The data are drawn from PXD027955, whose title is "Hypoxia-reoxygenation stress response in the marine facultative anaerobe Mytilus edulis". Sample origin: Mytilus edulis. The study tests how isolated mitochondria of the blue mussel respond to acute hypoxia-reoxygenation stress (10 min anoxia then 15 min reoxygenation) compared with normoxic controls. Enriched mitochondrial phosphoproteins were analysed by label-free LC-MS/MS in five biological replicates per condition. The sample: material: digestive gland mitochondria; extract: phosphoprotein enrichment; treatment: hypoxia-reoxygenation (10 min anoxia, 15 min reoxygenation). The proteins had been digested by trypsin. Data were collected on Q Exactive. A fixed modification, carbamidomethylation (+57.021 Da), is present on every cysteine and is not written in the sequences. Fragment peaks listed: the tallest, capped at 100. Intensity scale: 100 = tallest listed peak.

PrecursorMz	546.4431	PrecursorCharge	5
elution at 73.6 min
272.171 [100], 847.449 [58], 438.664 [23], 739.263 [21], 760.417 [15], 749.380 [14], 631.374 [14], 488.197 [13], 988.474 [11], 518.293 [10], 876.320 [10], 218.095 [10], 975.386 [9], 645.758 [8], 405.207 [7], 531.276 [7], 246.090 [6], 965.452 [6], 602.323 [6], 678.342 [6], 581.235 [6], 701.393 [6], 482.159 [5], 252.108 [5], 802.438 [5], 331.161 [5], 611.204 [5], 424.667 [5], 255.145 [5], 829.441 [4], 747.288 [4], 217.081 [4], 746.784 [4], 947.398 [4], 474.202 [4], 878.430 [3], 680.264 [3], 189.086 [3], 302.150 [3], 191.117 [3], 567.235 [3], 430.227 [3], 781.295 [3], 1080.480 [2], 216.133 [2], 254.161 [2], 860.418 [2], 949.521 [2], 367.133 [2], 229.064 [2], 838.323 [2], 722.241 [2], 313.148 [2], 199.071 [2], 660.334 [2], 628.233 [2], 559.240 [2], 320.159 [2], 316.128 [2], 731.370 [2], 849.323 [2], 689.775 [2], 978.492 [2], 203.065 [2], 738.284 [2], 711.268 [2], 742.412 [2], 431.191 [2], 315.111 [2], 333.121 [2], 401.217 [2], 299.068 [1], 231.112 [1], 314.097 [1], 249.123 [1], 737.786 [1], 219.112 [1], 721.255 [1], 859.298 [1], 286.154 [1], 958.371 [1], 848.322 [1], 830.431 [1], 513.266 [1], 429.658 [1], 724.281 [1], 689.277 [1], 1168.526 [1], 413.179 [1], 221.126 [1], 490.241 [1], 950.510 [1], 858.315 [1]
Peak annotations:
- ES-CO internal, 189.086
- AF-CO internal, 191.117
- ES-H2O internal, 199.071
- SD internal, 203.065
- SK internal, 216.133
- ES internal, 217.081
- AF internal, 219.112
- FT-CO internal, 221.126
- FT-H2O internal, 231.112
- FT internal, 249.123
- b2+, 252.108
- y2-H2O+, 254.161
- y2-NH3+, 255.145
- y2+, 272.171
- VW internal, 286.154
- AFT-H2O internal, 302.150
- SKD-H2O internal, 313.148
- WE internal, 316.128
- AFT internal, 320.159
- SKD internal, 331.161
- b3+, 367.133
- b7-H2O++, 429.658
- VSKD internal, 430.227
- b7++, 438.664
- b4+, 482.159
- b8++, 488.197
- b9++, 581.235
- y5+, 602.323
- b5+, 611.204
- b10++, 645.758
- b11-H2O++, 680.264
- b11++, 689.277
- b11++ isotope, 689.775
- y6+, 701.393
- a6+, 711.268
- b6-H2O+, 721.255
- b6-NH3+, 722.241
- b12-H2O++, 737.786
- b12-H2O++ isotope, 738.284
- b6+, 739.263
- b12++, 746.784
- b12++ isotope, 747.288
- b13-H2O++, 781.295
- y7+, 802.438
- a7+, 848.322
- b7-H2O+, 858.315
- b7-NH3+, 859.298
- b7+, 876.320
- a8+, 947.398
- b8-NH3+, 958.371
- b8+, 975.386
Ranking:
* HNDDEQHVWESDSEAFTVSKDPR [high, 99%]
Mods: none | Calculated mass: 2727.1797 Da | Error: -0.2 ppm | Intensity explained: 58% | Neutral mass: 2727.179 Da | Residues the ladder does not order: H1-N2, S13-F16, S19-D21, P22-R23